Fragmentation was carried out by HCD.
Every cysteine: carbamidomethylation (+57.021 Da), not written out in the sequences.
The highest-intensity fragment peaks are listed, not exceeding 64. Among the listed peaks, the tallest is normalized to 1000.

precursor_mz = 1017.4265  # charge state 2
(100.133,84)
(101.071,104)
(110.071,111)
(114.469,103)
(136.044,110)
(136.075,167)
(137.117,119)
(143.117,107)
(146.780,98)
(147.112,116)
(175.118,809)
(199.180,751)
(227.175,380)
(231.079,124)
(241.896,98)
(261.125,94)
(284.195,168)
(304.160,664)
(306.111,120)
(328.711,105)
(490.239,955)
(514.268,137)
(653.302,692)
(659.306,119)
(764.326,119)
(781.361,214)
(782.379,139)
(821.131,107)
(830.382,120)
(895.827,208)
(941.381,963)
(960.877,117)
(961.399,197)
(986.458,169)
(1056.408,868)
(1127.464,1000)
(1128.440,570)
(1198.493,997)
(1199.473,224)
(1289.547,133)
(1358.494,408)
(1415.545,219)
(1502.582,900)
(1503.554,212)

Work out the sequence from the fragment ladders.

For precursor m/z 1017.4265 and charge 2+: neutral mass 2032.838 Da.

The y-ion series, read from the C-terminus, with a start of 19.018 (water plus a proton):
y1 175.118: +156.100 = R
y2 304.160: +129.042 = E
y3 490.239: +186.079 = W
y4 653.302: +163.063 = Y
y5 781.361: +128.059 = Q
y6 941.381: +160.020 = C(+57.02)
y7 1056.408: +115.027 = D
y8 1127.464: +71.056 = A
y9 1198.493: +71.029 = A
y11 1415.545: +217.052 = a gap, perhaps C(+57.02) + G
y12 1502.582: +87.037 = S
What remains between the final y ion and the whole peptide (MH+)? 531.26 = a gap (residues unknown)

b series (read from the N-terminus; start 1.007, a proton):
b2 227.175: +226.168 = a gap consistent with L/I + L/I
b3 284.195: +57.020 = G

From b 284.195, y 1502.582 and the neutral mass: 248.08 = a gap, perhaps M(+15.99) + T

Together the steps give [226.168]G[248.08]S[217.052]AADCQYWER, with each open stretch written as its mass.

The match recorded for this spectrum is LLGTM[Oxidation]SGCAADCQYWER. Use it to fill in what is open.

LL accounts for the 226.168 gap (calc. 226.168).
TM[Oxidation] accounts for the 248.08 gap (calc. 248.083).
GC[Carbamidomethyl] accounts for the 217.052 gap (calc. 217.052).
Its calculated mass is 2032.844 Da, and the precursor gives 2032.838.

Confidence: 99%
Peak annotations: 101.071 (immonium Q) | 136.075 (immonium Y) | 175.118 (y1) | 199.180 (a2) | 227.175 (b2) | 284.195 (b3) | 304.160 (y2) | 306.111 (int. GTM[Oxidation]) | 490.239 (y3) | 514.268 (b5-H2O) | 653.302 (y4) | 764.326 (y5-NH3) | 781.361 (y5) | 895.827 (y15-NH3²⁺) | 941.381 (y6) | 960.877 (y16²⁺) | 1056.408 (y7) | 1127.464 (y8) | 1198.493 (y9) | 1415.545 (y11) | 1502.582 (y12)